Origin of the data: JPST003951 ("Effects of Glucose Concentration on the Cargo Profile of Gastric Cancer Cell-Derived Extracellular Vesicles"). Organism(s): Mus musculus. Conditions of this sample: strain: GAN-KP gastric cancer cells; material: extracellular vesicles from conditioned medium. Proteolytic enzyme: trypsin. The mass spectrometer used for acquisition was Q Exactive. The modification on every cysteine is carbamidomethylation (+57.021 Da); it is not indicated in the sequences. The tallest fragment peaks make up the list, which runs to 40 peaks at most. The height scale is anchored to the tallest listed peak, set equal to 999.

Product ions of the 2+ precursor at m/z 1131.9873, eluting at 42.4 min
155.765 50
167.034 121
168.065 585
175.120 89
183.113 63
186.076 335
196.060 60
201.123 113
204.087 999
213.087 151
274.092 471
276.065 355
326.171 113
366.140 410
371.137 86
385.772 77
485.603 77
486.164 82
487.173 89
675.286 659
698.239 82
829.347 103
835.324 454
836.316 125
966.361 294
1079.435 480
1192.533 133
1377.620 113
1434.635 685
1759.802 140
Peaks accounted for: 175.12 [y1 +R]; 675.29 [y5]; 835.32 [y6 +C]; 966.36 [y7 +M]; 1079.44 [y8 +L]; 1192.53 [y9 +I]; 1377.62 [y11 +GQ]; 1434.64 [y12 +G]; 1759.80 [y15 +PDI]; 829.35 [b7]; 371.14 [b3-H2O]; 486.16 [b4-H2O]; 698.24 [b6-H2O]; 201.12 [a2]; 213.09 [int DP]; 276.07 [int CD]; 326.17 [int PDI]
Candidate sequences: {"EVCDPDIGGQILMCPQCDR": "99%"}
Mods: only the fixed ones
Elemental formula: C90H147N27O33S4
Monoisotopic mass: 2261.9537 Da
Matched intensity: 54%
Backbone bonds with an ion: 9 of 18
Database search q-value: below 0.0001
Source protein: Anoctamin-6 (Ano6, Q6P9J9)
Organism: Mus musculus
Neutral mass: 2261.960 Da
Residues the ladder does not order: E1-D4, P5-I7, G9-Q10, P15-D18